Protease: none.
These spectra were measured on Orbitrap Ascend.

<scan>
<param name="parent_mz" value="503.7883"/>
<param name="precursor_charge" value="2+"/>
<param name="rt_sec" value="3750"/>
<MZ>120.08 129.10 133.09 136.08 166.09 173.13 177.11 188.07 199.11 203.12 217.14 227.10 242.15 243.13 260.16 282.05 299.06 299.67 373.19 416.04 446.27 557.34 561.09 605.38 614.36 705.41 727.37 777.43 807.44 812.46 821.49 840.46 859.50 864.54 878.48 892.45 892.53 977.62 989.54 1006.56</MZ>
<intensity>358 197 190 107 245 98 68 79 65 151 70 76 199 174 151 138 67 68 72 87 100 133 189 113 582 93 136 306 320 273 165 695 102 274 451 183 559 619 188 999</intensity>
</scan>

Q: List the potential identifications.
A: KASDVLARF
Reliability: 99%

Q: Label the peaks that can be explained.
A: 120.08 Imm-F; 166.09 y1; 605.38 y5; 807.44 y7; 878.48 y8